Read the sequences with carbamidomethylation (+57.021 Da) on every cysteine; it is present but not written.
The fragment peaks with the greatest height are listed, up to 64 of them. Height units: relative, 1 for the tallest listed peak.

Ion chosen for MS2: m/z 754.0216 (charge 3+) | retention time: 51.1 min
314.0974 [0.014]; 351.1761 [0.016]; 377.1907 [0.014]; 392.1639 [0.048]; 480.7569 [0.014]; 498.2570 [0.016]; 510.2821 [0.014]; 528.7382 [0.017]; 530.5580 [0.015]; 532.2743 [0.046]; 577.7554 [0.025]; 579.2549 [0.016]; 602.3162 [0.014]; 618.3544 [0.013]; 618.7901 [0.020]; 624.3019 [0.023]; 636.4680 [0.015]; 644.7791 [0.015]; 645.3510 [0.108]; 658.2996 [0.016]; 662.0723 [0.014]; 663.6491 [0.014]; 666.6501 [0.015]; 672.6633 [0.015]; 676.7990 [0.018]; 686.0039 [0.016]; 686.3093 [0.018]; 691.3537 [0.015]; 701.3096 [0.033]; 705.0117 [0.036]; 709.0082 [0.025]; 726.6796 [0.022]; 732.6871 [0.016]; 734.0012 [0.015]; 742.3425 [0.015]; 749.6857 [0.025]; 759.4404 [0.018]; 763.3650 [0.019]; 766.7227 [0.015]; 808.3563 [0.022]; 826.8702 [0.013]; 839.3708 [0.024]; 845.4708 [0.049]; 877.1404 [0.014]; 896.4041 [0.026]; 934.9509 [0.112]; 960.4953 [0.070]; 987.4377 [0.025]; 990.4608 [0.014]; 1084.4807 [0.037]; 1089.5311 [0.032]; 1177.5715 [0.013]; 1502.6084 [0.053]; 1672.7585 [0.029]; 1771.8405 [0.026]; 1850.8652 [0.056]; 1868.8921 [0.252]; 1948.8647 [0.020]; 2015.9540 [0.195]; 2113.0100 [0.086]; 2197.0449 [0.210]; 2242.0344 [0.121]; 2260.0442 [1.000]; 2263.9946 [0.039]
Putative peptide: M[+15.9949]PFPVNHGTSSEDSLLQDAAK, 99%
Molecular formula: C96H150N26O35S; Mass error: -2.1 ppm; Intensity explained: 70%; Cleavages seen: 14 of 20; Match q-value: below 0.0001; Protein's organism: Bos taurus; Neutral mass: 2259.043 Da; Order taken from the database: N6-H7, T9-S10, Q17-K21
Peak assignments: int(VNH) (351.1761), b3+ (392.1639), y9++ (480.7569), y5+ (532.2743), b11-NH3++ (577.7554), y6+ (645.3510), y20+++ (705.0117), precursor-CH4SO+++ (732.6871), b15++ (808.3563), b7+ (839.3708), y8+ (845.4708), b8+ (896.4041), y18++ (934.9509), y9+ (960.4953), b10+ (1084.4807), y10+ (1089.5311), b14+ (1502.6084), y16+ (1672.7585), y17+ (1771.8405), y18-H2O+ (1850.8652), y18+ (1868.8921), y19+ (2015.9540), y20+ (2113.0100), precursor+ (2260.0442)

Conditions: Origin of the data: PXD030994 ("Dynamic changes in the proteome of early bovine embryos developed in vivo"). Taxon: Bos taurus. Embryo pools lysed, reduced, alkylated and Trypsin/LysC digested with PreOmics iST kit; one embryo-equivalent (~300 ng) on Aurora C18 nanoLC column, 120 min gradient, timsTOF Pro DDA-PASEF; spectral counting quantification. Digestion: trypsin. Instrument for these spectra: timsTOF Pro.